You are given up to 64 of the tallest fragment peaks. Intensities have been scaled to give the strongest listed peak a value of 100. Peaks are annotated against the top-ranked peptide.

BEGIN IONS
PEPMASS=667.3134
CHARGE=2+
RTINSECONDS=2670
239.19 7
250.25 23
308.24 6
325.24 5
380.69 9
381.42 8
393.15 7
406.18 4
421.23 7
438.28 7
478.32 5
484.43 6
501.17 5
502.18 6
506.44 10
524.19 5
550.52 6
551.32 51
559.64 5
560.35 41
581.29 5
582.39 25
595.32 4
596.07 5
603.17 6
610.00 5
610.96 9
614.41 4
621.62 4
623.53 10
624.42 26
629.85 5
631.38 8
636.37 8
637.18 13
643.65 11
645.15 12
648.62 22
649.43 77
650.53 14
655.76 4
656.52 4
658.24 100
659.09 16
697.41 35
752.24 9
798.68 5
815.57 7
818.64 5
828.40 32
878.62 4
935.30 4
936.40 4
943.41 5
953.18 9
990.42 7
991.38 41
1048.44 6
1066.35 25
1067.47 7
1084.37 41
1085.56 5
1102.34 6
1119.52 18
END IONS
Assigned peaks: 250.25 is y2, 381.42 is y3, 438.28 is y4, 582.39 is y6, 697.41 is y7, 828.40 is y8, 991.38 is y9, 1119.52 is y10, 560.35 is y10++, 610.96 is y11++, 506.44 is b4, 637.18 is b5, 752.24 is b6, 953.18 is b9, 1084.37 is b10, 421.23 is y4-NH3, 551.32 is y10-H2O++, 325.24 is b3-H2O, 935.30 is b9-H2O, 936.40 is b9-NH3, 1066.35 is b10-H2O, 478.32 is a4, 658.24 is precursor-H2O++, 1085.56 is b10 isotope
Shortlist:
* LTQYMDGSGMPK(+6): 99%
Monoisotopic mass: 1332.6149 Da | Mass error: -2.0 ppm | Matched intensity: 59% | Bonds covered: 9 of 11 | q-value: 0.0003 | Protein's organism: Mus musculus | Order taken from the database: G7-S8, P11-K12

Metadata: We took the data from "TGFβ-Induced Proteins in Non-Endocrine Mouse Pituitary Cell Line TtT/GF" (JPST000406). The sample under study is from Mus musculus. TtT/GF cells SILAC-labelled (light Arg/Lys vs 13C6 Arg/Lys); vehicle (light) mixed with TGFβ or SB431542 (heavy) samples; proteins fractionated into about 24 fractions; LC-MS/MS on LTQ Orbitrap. Sample details: strain: TtT/GF; material: cultured cells; silac mix: vehicle (light) and TGFβ (heavy); fraction: fraction 12. Protein digestion was performed with trypsin. Instrument: LTQ Orbitrap. Low-resolution MS/MS; allow 0.5 m/z on fragment masses.